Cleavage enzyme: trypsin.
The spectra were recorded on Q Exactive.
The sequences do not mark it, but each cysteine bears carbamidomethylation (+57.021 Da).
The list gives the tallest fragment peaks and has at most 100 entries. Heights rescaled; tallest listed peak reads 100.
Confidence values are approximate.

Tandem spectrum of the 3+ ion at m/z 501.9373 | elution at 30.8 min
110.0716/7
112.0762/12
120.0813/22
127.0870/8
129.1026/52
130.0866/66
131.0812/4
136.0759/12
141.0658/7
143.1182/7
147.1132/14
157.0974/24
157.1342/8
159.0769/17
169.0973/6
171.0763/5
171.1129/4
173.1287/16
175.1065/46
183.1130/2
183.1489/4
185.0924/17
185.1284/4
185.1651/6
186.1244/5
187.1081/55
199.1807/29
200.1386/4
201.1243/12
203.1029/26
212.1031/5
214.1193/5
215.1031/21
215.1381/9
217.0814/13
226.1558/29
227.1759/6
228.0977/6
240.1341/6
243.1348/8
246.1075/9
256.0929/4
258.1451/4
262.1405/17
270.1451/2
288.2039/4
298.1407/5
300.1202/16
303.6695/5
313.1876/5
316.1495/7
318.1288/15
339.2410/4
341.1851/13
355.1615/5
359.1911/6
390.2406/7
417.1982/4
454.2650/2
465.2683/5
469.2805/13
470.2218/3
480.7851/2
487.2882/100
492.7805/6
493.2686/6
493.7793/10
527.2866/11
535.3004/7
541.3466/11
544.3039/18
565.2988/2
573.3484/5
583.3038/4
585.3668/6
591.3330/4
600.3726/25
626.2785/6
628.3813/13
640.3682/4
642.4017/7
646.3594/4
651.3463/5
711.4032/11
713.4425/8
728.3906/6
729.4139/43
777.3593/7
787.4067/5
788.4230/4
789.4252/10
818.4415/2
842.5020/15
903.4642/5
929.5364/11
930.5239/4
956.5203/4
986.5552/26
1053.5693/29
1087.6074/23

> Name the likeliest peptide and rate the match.
TTDVTGSIELPKDK
Assignment confidence: 0.99

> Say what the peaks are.
y4 = 487.2882 | y1-NH3 = 130.0866 | y3-NH3++ = 187.1081 | y1-H2O = 129.1026 | a2 = 175.1065 | y6 = 729.4139 | int(PK) = 226.1558 | b2 = 203.1029 | y9 = 986.5552 | y5 = 600.3726 | y10 = 1087.6074 | int(DV) = 215.1031 | y10++ = 544.3039 | int(TG) = 159.0769 | b2-H2O = 185.0924 | y2 = 262.1405 | b3-H2O = 300.1202 | int(VT-CO) = 173.1287 | y7 = 842.5020 | b3 = 318.1288 | y1 = 147.1132 | int(TD) = 217.0814 | int(PKD) = 341.1851 | y4-H2O = 469.2805 | int(VT) = 201.1243 | y6-H2O = 711.4032 | y8 = 929.5364 | y9++ = 493.7793 | int(IE-CO) = 215.1381 | int(TGS) = 246.1075 | int(IE) = 243.1348 | y3 = 390.2406 | int(TDV) = 316.1495 | y10-H2O++ = 535.3004 | int(TG-H2O) = 141.0658 | int(VTG-H2O) = 240.1341 | int(TGSI) = 359.1911 | int(TGS-H2O) = 228.0977 | int(TDV-H2O) = 298.1407 | y12++ = 651.3463 | y8++ = 465.2683 | int(VTG) = 258.1451 | b4 = 417.1982 | int(LPK) = 339.2410 | int(TG-CO) = 131.0812 | int(VT-H2O) = 183.1130 | int(LPKD) = 454.2650